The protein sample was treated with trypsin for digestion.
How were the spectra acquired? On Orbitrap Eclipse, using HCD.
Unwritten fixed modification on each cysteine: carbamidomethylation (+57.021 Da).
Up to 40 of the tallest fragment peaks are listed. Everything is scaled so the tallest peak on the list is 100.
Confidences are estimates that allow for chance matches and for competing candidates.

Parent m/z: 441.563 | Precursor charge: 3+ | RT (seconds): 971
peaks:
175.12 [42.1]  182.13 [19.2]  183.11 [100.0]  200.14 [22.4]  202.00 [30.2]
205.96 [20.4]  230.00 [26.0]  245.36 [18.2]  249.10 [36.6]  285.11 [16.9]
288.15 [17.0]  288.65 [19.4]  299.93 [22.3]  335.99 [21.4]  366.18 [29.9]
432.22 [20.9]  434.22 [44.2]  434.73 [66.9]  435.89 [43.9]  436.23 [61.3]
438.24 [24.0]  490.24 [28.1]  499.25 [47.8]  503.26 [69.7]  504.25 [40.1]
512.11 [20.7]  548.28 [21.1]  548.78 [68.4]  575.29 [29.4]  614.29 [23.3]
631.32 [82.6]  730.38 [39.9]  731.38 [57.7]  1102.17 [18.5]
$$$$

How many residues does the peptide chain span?
It contains 11 residues.

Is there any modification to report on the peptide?
Modifications to report: none.

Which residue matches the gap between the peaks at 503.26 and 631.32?
Measured gap 128.06 versus residue mass 128.06: a match to glutamine (Q).

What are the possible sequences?
QVVEHVQAQER
How sure: 99%

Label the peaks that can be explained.
631.32 -> y5, 503.26 -> y4, 436.23 -> HVQA internal, 434.22 -> y7++, 435.89 -> prec-NH3+++, 175.12 -> y1, 730.38 -> y6, 366.18 -> VEH internal, 575.29 -> b5-H2O, 438.24 -> b4-H2O, 614.29 -> y5-NH3, 200.14 -> a2, 548.28 -> y9++, 432.22 -> y3, 288.15 -> b5-H2O++

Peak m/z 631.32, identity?
That peak, m/z 631.32, is y5: the last 5 residues (QAQER), charge 1+.

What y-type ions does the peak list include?
y1, y3, y4, y5, y6, y7 and y9.